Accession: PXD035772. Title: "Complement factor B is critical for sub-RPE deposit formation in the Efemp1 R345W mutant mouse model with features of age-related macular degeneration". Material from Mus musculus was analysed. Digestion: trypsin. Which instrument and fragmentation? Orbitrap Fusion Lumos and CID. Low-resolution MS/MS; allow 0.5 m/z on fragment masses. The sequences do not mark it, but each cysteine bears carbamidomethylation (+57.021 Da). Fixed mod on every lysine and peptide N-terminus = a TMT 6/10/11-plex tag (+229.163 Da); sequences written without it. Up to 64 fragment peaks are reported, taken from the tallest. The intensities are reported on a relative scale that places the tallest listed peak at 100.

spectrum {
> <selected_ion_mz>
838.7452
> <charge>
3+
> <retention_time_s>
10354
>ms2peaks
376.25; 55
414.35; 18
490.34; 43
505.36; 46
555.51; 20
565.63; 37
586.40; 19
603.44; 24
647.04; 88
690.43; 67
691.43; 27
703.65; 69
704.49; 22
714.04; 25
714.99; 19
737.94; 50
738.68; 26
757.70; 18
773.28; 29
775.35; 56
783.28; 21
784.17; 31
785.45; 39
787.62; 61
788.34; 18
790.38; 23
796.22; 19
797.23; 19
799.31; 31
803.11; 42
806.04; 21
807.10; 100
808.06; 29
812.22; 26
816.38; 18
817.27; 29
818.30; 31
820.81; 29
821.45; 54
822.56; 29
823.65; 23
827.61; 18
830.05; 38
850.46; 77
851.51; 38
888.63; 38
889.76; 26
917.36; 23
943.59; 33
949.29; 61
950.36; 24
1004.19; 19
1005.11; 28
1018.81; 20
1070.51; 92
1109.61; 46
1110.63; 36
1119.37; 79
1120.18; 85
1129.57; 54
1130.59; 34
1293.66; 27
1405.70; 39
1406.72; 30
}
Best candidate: DLAVEDAGEYLCVCGQEK
Confidence: 0.99
Mods: only the fixed ones | Share of listed intensity explained: 35% | Taxon: Mus musculus | Neutral mass: 2513.214 Da
Ions assigned:
376.25 → y1 +K
505.36 → y2 +E
690.43 → y4 +GQ
850.46 → y5 +C
1109.61 → y7 +CV
555.51 → y7^2
757.70 → y10^2 +EYL
943.59 → b7
1129.57 → b9 +GE
565.63 → b9^2
647.04 → b10^2 +Y
1405.70 → b11 +L
703.65 → b11^2
783.28 → b12^2 +C
691.43 → y4 isotope
851.51 → y5 isotope
1110.63 → y7 isotope
1130.59 → b9 isotope
1406.72 → b11 isotope